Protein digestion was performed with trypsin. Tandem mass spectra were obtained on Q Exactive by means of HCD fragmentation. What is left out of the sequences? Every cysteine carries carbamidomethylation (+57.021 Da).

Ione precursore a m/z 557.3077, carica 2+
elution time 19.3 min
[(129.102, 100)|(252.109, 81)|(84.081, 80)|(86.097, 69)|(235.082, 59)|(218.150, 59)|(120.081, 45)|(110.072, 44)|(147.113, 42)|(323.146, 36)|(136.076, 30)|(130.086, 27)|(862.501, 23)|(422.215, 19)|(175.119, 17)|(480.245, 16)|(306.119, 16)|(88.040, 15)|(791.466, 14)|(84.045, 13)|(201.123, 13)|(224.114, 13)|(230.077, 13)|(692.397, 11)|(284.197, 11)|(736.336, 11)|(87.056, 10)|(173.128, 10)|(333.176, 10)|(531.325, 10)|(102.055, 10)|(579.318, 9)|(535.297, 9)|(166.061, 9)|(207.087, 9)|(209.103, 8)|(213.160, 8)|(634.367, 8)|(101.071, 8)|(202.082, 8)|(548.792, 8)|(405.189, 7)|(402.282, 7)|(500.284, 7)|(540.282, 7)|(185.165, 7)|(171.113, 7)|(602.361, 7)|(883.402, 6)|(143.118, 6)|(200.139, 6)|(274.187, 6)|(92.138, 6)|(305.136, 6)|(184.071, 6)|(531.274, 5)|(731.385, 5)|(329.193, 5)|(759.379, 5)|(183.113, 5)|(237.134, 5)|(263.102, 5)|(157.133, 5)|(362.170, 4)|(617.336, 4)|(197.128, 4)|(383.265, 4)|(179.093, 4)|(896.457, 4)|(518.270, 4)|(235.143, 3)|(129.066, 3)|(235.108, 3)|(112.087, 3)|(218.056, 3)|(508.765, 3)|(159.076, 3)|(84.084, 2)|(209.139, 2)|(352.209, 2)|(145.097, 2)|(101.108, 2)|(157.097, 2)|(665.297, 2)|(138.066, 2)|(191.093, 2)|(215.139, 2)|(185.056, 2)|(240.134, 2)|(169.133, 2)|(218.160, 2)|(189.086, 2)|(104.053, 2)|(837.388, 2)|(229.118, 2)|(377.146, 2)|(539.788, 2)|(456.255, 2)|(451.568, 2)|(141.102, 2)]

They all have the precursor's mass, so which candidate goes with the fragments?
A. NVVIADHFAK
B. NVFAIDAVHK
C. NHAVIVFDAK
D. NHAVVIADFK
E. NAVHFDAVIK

Best fit: C
Matching the b and y ions to the spectrum gives 4 for A, 3 for B, 15 for C, 10 for D and 4 for E.

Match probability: 0.99
Peak labels: 84.081 immonium K-17, 86.097 immonium L/I, 87.056 a1, 88.040 immonium D, 101.108 immonium K, 110.072 immonium H, 120.081 immonium F, 129.102 y1-18, 130.086 y1-17, 143.118 int AV-28, 147.113 y1, 171.113 int AV, 185.165 int VI-28, 200.139 y2-18, 201.123 y2-17, 209.103 int HA, 213.160 int VI, 218.150 y2, 224.114 a2, 235.082 b2-17, 235.108 int FD-28, 252.109 b2, 263.102 int FD, 284.197 int AVI, 305.136 b3-18, 306.119 b3-17, 323.146 b3, 333.176 y3, 362.170 int VFD, 383.265 int AVIV, 405.189 b4-17, 422.215 b4, 480.245 y4, 500.284 y9^2+, 518.270 b5-17, 535.297 b5, 548.792 precursor-17^2+, 579.318 y5, 617.336 b6-17, 634.367 b6, 692.397 y6, 791.466 y7, 862.501 y8, 896.457 b8